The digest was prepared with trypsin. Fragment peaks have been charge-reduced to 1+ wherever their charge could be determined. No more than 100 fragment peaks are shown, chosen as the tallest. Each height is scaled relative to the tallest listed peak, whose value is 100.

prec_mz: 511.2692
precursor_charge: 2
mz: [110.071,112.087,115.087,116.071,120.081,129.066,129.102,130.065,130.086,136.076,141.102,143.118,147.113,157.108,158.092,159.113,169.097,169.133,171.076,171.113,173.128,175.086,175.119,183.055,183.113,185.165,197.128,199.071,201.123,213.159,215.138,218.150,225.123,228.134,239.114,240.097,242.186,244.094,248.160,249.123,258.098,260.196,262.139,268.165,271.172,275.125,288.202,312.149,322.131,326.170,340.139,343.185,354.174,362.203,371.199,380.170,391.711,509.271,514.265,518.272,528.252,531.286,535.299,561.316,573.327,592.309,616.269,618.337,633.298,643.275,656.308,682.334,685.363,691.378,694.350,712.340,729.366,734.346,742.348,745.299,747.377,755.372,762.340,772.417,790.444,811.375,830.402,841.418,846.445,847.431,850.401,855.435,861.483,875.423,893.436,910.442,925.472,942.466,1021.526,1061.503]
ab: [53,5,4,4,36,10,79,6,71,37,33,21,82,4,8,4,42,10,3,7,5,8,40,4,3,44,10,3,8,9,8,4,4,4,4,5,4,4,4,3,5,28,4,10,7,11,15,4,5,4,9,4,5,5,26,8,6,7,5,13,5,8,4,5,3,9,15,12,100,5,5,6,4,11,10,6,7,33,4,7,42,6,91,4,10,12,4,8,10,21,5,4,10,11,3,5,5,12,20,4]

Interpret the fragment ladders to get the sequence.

For precursor m/z 511.2692 and charge 2+: neutral mass 1020.524 Da.

b series, reading in from the N-terminus, initial value a proton (1.007):
b(n) 371.199: +370.192 = a gap, left open
b(n) 518.272: +147.073 = F
b(n) 633.298: +115.026 = D
b(n) 762.340: +129.042 = E
b(n) 875.423: +113.083 = L/I
Going from the last b ion to the whole peptide (MH+ minus water): 128.10 = K

From these steps alone: (370.192 Da)FDELK. L is written for L/I.

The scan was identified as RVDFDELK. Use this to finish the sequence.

RVD weighs 370.196, for the gap of 370.192.
Its calculated mass is 1020.524 Da, and the precursor gives 1020.524.

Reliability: 0.90
Marked peaks: 112.09: Imm-R-NH3, 120.08: Imm-F, 129.10: y1-H2O+, 130.09: y1-NH3+, 147.11: y1+, 242.19: y2-H2O+, 260.20: y2+, 326.17: y5++, 354.17: b3-NH3+, 371.20: b3+, 518.27: b4+, 616.27: b5-NH3+, 633.30: b5+, 734.35: a6+, 762.34: b6+, 847.43: a7+, 875.42: b7+, 1021.53: p+